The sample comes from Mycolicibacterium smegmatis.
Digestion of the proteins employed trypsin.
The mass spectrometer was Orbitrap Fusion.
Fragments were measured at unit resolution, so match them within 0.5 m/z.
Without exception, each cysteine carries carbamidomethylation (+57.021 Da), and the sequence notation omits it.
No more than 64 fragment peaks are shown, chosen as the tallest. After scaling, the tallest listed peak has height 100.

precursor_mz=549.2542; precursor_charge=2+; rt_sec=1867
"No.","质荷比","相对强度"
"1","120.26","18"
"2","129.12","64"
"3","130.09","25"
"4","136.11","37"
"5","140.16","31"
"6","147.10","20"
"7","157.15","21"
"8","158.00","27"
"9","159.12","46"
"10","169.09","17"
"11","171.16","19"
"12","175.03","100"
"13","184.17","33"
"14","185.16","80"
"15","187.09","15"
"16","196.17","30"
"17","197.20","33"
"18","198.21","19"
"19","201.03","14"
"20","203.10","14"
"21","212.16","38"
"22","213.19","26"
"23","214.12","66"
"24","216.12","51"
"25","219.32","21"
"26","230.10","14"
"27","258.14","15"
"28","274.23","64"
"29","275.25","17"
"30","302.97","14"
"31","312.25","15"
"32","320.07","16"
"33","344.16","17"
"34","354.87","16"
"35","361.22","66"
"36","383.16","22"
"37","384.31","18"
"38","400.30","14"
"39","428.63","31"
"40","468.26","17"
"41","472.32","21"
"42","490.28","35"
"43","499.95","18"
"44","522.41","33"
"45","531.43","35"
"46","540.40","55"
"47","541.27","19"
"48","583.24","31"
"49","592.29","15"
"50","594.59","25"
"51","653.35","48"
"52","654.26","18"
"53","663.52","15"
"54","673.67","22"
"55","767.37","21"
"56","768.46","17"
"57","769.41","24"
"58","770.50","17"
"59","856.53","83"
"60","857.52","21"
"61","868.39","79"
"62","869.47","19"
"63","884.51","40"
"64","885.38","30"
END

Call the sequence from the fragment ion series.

Neutral mass 1096.494 Da (precursor m/z 549.2542, 2+).

With water plus a proton (19.018) as the starting point, the y ladder from the C-terminus reads:
y1 175.03: +156.01 = R
y2 361.22: +186.19 = W
y3 490.28: +129.06 = E
y4 653.35: +163.07 = Y
y5 767.37: +114.02 = N
y6 868.39: +101.02 = T
Remaining mass between the last y ion and MH+: 229.11 = tentatively D + N, or K/Q + T, order unknown

These steps get as far as [229.11]TNYEWR, leaving the gaps open.

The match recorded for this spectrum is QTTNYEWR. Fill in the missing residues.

229.11: QT, 229.106 by calculation
The whole peptide comes to 1096.494 Da, against 1096.494 measured.

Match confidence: 99%
Labelled peaks: 175.03: y1 | 868.39: y6 | 361.22: y2 | 540.40: parent-H2O++ | 653.35: y4 | 159.12: imm. W | 212.16: b2-H2O | 136.11: imm. Y | 490.28: y3 | 767.37: y5 | 157.15: y1-H2O | 869.47: y6 iso1 | 654.26: y4 iso1 | 344.16: y2-NH3 | 230.10: b2